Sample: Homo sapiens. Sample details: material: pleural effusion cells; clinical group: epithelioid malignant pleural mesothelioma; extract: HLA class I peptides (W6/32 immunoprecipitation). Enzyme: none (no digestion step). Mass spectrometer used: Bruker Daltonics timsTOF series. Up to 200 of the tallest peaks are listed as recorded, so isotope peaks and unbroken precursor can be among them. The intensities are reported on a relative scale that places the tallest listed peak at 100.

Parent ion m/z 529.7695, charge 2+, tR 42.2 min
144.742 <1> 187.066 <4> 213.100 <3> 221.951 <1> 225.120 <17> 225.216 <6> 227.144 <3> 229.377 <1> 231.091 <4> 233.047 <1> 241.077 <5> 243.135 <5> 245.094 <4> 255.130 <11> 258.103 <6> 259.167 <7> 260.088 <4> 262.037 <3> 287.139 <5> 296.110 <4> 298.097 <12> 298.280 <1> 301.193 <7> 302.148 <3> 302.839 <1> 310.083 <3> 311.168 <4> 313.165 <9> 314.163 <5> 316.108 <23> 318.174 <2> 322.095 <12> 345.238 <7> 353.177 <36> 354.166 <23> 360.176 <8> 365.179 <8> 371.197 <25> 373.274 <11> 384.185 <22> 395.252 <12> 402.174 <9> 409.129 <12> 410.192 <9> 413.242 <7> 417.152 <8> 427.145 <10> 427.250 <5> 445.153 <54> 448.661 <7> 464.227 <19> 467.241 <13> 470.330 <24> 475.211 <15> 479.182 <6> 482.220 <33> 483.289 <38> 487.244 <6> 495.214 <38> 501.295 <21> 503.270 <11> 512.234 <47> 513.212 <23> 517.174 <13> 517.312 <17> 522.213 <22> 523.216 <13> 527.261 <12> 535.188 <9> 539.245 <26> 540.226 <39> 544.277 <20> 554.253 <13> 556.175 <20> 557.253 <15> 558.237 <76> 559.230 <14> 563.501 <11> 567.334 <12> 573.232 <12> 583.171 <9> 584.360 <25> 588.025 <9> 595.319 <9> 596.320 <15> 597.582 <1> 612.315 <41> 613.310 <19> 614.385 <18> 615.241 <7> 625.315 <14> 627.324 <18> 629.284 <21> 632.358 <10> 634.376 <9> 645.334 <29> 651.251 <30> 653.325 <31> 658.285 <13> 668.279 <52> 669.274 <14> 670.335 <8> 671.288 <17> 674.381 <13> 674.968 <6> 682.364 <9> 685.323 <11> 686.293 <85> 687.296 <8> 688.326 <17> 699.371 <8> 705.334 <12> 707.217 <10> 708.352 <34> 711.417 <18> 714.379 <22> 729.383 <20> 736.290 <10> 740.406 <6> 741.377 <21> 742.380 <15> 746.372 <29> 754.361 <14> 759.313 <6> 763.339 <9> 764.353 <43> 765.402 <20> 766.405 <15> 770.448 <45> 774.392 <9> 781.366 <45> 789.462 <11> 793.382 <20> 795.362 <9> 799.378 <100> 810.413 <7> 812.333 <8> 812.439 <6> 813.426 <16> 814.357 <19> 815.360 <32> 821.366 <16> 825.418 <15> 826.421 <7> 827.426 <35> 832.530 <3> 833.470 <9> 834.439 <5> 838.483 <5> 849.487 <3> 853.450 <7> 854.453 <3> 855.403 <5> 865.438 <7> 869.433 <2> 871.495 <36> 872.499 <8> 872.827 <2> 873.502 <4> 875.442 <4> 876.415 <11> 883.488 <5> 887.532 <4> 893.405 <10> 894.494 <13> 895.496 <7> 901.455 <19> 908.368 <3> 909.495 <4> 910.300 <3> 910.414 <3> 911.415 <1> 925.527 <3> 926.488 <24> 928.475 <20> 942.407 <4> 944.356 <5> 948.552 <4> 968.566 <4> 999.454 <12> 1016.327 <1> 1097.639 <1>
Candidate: GEEELQLQL - near certain
Calculated monoisotopic mass: 1057.5292 Da
Matched intensity: 23%
Measured neutral mass: 1057.524 Da
Order not shown by the fragments: G1-E3, Q8-L9
Assignments:
- 501.30: y4
- 614.39: y5
- 316.11: b3
- 445.15: b4
- 558.24: b5
- 686.29: b6
- 799.38: b7
- 243.14: y2-NH3
- 483.29: y4-H2O
- 298.10: b3-H2O
- 427.15: b4-H2O
- 540.23: b5-H2O
- 668.28: b6-H2O
- 669.27: b6-NH3
- 781.37: b7-H2O
- 910.41: b8-NH3
- 417.15: a4
- 687.30: b6 13C
- 911.42: b8-NH3 13C